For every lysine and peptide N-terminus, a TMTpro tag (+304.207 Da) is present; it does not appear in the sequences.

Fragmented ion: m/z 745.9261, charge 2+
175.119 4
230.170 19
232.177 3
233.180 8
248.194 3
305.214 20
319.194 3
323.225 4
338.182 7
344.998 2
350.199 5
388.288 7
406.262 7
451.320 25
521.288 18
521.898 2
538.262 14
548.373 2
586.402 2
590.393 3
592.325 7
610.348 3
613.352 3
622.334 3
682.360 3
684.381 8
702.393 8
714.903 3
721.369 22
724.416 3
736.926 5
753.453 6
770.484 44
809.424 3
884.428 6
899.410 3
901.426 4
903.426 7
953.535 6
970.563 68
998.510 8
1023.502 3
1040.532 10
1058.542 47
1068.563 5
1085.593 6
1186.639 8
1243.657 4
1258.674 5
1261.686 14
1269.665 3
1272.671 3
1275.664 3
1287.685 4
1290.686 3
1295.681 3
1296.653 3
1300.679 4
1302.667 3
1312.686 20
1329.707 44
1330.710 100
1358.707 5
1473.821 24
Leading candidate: TDAEYRK
Certainty: 0.99
Mods: only the fixed ones
Monoisotopic mass: 1489.8386 Da
Share of listed intensity explained: 37%
Bonds covered: 6 of 6
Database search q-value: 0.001
Protein: Cytoplasmic FMR1-interacting protein 1 (Cyfip1, Q7TMB8)
Position in protein: 383-389
Measured neutral mass: 1489.838 Da
Order taken from the database: none
Peak identities: 451.320: y1, 770.484: y3, 970.563: y5, 1085.593: y6, 406.262: b1, 521.288: b2, 592.325: b3, 721.369: b4, 884.428: b5, 1040.532: b6, 590.393: y2-17, 753.453: y3-17, 953.535: y5-17, 1068.563: y6-17, 1023.502: b6-17, 736.926: p-18^2+, 305.214: cleaved tag

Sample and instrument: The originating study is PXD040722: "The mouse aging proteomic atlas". Organism: Mus musculus. Conditions of this sample: strain: C57BL/6J; genotype: wild type; mixed in run: ages 6, 15, 24 and 30 months. The proteins were cleaved with trypsin. These spectra were measured on Orbitrap Fusion Lumos.